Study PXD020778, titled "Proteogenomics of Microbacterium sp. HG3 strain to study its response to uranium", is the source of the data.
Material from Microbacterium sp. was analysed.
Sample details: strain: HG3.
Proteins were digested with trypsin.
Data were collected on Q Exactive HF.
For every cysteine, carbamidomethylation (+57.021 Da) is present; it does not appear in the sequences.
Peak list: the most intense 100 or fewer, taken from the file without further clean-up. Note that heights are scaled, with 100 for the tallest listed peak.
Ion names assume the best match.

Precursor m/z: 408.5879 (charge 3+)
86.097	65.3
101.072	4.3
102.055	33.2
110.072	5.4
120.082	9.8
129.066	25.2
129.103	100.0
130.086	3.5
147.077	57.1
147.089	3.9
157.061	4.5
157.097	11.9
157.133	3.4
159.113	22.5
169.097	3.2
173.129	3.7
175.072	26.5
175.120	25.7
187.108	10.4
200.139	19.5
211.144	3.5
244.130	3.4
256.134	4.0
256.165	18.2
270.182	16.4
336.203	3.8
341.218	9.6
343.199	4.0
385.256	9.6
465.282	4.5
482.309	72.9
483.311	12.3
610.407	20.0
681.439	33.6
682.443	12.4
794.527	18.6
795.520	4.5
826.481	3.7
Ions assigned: y1 at 175.120 | y3 at 385.256 | y4 at 482.309 | y5 at 610.407 | y6 at 681.439 | y7 at 794.527 | b2 at 175.072 | y4-NH3 at 465.282 | b2-H2O at 157.061 | b3-H2O at 256.134 | a2 at 147.077 | internal-VG-CO at 129.103 | internal-VG at 157.097 | internal-SV-CO at 159.113 | internal-SV-H2O at 169.097 | internal-SV at 187.108 | internal-AK at 200.139 | internal-PI at 211.144 | internal-SVG at 244.130 | internal-VGV at 256.165 | internal-GVI at 270.182 | internal-GVIA at 341.218 | internal-SVGV at 343.199 | imm(L/I) at 86.097 | y4 iso1 at 483.311 | y6 iso1 at 682.443
Top hit: SSVGVIAKPPIR
How sure: 0.99
Intensity explained: 85%
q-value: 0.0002
Measured neutral mass: 1222.742 Da
Order not shown by the fragments: V3-V5, P10-I11